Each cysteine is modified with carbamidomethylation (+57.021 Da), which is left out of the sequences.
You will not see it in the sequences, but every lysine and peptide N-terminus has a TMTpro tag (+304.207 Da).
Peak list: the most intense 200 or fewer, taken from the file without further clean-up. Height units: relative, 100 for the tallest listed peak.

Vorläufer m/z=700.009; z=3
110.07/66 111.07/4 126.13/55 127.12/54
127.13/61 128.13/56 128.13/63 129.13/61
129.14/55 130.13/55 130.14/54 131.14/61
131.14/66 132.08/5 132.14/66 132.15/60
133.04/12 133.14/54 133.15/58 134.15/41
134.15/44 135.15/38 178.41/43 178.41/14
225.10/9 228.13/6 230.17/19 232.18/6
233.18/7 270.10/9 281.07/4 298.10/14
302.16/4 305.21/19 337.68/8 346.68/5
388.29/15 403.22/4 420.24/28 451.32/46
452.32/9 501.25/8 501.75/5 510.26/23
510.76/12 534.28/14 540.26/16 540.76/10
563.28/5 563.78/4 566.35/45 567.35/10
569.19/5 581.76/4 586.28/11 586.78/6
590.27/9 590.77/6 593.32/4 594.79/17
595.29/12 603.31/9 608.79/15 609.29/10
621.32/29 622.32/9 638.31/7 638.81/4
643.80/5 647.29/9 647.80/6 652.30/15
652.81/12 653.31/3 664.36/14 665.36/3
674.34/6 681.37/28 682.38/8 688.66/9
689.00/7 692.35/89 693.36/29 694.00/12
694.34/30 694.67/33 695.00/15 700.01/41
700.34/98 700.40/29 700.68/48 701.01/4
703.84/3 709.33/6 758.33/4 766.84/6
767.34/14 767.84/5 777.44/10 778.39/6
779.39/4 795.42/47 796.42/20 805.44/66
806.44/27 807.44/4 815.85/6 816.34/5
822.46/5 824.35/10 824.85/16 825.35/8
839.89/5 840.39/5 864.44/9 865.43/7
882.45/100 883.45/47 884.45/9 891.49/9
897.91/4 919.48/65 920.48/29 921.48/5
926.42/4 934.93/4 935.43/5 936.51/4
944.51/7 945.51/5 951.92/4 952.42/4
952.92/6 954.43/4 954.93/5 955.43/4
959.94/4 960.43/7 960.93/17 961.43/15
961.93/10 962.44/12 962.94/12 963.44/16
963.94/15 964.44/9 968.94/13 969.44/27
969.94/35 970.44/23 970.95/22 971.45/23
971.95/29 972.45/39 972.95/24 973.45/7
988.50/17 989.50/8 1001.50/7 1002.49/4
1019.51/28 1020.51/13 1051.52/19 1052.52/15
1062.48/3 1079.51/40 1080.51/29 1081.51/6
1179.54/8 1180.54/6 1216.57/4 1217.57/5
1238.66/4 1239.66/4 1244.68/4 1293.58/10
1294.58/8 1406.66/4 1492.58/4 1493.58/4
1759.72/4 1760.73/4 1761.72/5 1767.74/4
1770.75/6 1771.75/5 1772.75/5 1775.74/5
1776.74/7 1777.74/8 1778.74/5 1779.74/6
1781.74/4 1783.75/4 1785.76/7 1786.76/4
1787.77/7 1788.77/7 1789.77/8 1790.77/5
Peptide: DNSALNCHSNDDK
Confidence: near certain, 99%
Next best: none
Modifications: only the fixed ones
Formula: C72[13C]14H138N22[15N]4O32S
Calculated mass: 2097.0042 Da
Share of listed intensity explained: 75%
Backbone bonds with an ion: 12 of 12
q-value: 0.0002
Order not fixed by the main ion series: none
Fragment assignments: 110.07 [imm. H]; 111.07 [imm. H M+1]; 126.13 [reporter ion]; 127.12 [reporter ion]; 127.13 [reporter ion]; 128.13 [reporter ion]; 128.13 [reporter ion]; 129.13 [reporter ion]; 129.14 [reporter ion]; 130.13 [reporter ion]; 130.14 [reporter ion]; 131.14 [reporter ion]; 131.14 [reporter ion]; 132.14 [reporter ion]; 132.15 [reporter ion]; 133.04 [imm. C(cam)]; 133.14 [reporter ion]; 133.15 [reporter ion]; 134.15 [reporter ion]; 134.15 [reporter ion]; 135.15 [reporter ion]; 225.10 [int. HS]; 228.13 [int. LN]; 270.10 [int. CH-CO]; 298.10 [int. CH]; 305.21 [tag ion]; 420.24 [b1]; 451.32 [y1]; 452.32 [y1 M+1]; 501.25 [y6-H2O^2]; 501.75 [y6-H2O^2 M+1]; 510.26 [y6^2]; 510.76 [y6^2 M+1]; 534.28 [b2]; 566.35 [y2]; 567.35 [y2 M+1]; 581.76 [y7-NH3^2]; 590.27 [y7^2]; 590.77 [y7^2 M+1]; 593.32 [a3]; 603.31 [b3-H2O]; 608.79 [b8^2]; 609.29 [b8^2 M+1]; 621.32 [b3]; 622.32 [b3 M+1]; 647.29 [y8^2]; 647.80 [y8^2 M+1]; 652.30 [b9^2]; 652.81 [b9^2 M+1]; 653.31 [b9^2 M+2]; 664.36 [a4]; 665.36 [a4 M+1]; 674.34 [b4-H2O]; 681.37 [y3]; 682.38 [y3 M+1]; 692.35 [b4]; 693.36 [b4 M+1]; 694.00 [precursor-H2O^3]; 694.34 [precursor-NH3^3]; 694.67 [precursor-NH3^3 M+1]; 695.00 [precursor-NH3^3 M+2]; 700.01 [precursor^3]; 700.34 [precursor^3 M+1]; 700.68 [precursor^3 M+2]; 701.01 [precursor^3 M+3]; 703.84 [y9^2]; 709.33 [b10^2]; 758.33 [b11-NH3^2]; 766.84 [b11^2]; 777.44 [a5]; 778.39 [y4-NH3]; 779.39 [y4-NH3 M+1]; 795.42 [y4]; 796.42 [y4 M+1]; 805.44 [b5]; 806.44 [b5 M+1]; 807.44 [b5 M+2]; 815.85 [b12-NH3^2]; 824.35 [b12^2]; 824.85 [b12^2 M+1]; 825.35 [b12^2 M+2]; 839.89 [y12^2]; 840.39 [y12^2 M+1]; 864.44 [y5-H2O]; 865.43 [y5-NH3]; 882.45 [y5]; 883.45 [y5 M+1]; 884.45 [y5 M+2]; 891.49 [a6]; 919.48 [b6]; 920.48 [b6 M+1]; 921.48 [b6 M+2]; 1001.50 [y6-H2O]; 1002.49 [y6-NH3]; 1019.51 [y6]; 1020.51 [y6 M+1]; 1051.52 [a7]; 1052.52 [a7 M+1]; 1062.48 [b7-NH3]; 1079.51 [b7]; 1080.51 [b7 M+1]; 1081.51 [b7 M+2]; 1179.54 [y7]; 1180.54 [y7 M+1]; 1216.57 [b8]; 1217.57 [b8 M+1]; 1293.58 [y8]; 1294.58 [y8 M+1]; 1406.66 [y9]

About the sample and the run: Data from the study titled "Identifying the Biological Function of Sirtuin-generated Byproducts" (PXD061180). The biological source of the sample is Homo sapiens. Sample conditions: strain: HCT116; material: cell lysate; extract: soluble fraction after 48-58 °C heat gradient; multiplexed treatments: water control, O-acetyl-ADP-ribose, ADP-ribose, nicotinamide, NAD, AMP (1 mM each). Digestion protease: trypsin. Setup: Orbitrap Fusion Lumos, HCD.